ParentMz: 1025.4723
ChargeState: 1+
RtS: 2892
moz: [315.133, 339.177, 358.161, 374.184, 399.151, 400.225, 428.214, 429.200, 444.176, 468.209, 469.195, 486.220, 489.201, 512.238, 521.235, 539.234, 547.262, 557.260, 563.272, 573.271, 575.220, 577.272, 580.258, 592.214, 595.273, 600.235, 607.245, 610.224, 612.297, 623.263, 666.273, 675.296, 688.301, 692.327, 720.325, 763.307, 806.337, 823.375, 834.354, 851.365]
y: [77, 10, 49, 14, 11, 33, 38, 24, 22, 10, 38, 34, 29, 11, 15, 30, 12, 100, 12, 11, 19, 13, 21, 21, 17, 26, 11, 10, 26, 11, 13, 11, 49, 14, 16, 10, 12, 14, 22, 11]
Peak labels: 315.133 -> b3; 428.214 -> b4; 557.260 -> b5; 688.301 -> b6; 851.365 -> b7; 400.225 -> a4; 823.375 -> a7; 358.161 -> internal DLE; 486.220 -> internal QDLE; 489.201 -> internal DLEM
Putative peptide: AQDLEMYGV (confident)
Modified residues: none | Explained intensity: 47%

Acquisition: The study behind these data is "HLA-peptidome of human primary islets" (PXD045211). Organism(s): Homo sapiens. Conditions of this sample: material: pancreatic islets; clinical group: non-diabetic donor; treatment: none (untreated); extract: HLA class I-bound peptides (W6/32 immunoprecipitation). These peptides were analyzed without prior protease digestion. Instrument: timsTOF SCP.